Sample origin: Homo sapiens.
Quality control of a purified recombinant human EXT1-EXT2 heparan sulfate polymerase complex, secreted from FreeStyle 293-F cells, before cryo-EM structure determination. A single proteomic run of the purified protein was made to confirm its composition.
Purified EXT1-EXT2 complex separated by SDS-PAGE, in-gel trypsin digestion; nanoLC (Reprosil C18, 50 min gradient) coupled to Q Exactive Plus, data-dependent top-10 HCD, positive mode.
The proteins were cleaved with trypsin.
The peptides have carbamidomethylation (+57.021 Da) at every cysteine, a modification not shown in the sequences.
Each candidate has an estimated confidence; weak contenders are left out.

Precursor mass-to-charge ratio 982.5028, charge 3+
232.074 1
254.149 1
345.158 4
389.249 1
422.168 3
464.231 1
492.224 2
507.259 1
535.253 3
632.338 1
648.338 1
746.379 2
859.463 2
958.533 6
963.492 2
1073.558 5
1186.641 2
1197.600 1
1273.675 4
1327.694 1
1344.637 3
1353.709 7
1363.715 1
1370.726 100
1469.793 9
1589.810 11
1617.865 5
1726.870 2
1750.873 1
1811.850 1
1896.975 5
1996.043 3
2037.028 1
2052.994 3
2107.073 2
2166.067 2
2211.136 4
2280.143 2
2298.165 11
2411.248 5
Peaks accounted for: {"1363.715": "y11", "1589.810": "y13", "1726.870": "y14", "1896.975": "y16", "1996.043": "y17", "2211.136": "y19", "2298.165": "y20", "2411.248": "y21", "422.168": "b3", "535.253": "b4", "648.338": "b5", "2107.073": "y18-NH3", "2280.143": "y20-H2O", "1327.694": "y23-NH3++", "507.259": "a4"}
First choice: (pyro)-QYFLLSSQVGLHPEYREDLEALQVK - 90%
Mods: cyclisation to pyroglutamate on the N-terminus
Elemental formula: C135H205N33O41
Monoisotopic mass: 2944.4971 Da
Explained intensity: 25%
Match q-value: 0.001
Protein match: Exostosin-2 (EXT2, Q93063)
Protein positions: 251-275
Species: Homo sapiens
Measured neutral mass: 2944.487 Da
Order not fixed by the main ion series: Q1-F3, S7-Q8, G10-L11, P13-E14, Y15-K25